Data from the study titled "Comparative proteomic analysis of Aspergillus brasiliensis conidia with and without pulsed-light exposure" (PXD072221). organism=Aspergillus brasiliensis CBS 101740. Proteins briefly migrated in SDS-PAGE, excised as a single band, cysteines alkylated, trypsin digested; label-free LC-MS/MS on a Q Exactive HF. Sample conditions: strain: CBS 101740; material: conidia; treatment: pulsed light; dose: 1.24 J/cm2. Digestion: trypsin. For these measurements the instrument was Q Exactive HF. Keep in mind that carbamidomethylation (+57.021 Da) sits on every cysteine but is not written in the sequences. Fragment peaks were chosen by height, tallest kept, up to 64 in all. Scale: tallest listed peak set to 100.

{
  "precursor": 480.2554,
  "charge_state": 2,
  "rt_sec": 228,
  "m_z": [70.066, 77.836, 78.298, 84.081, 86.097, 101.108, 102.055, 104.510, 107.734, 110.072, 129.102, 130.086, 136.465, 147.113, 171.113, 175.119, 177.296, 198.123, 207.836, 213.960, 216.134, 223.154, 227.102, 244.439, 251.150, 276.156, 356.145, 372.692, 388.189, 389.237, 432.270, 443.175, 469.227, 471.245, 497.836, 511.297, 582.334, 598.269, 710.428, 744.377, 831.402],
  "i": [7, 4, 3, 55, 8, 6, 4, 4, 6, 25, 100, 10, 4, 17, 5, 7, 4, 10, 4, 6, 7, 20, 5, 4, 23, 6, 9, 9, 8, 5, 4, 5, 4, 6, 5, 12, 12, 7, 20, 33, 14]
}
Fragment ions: 129.102 (y1-H2O), 84.081 (immonium K-NH3), 744.377 (y6), 147.113 (y1), 831.402 (y7), 130.086 (y1-NH3), 198.123 (b2-H2O), 372.692 (y6++), 356.145 (internal-PEE), 86.097 (immonium L/I), 216.134 (b2), 598.269 (internal-PEEIE), 70.066 (immonium P), 101.108 (a1), 276.156 (y2), 471.245 (parent-H2O++), 443.175 (internal-SPEE), 389.237 (y3), 102.055 (immonium E), 469.227 (internal-PEEI)
Proposed peptides:
1. KSPEEIEK [0.99]
PTMs: none | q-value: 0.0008 | Species: Aspergillus brasiliensis | Observed mass: 958.496 Da | Residues whose order the peaks leave open: P3-E5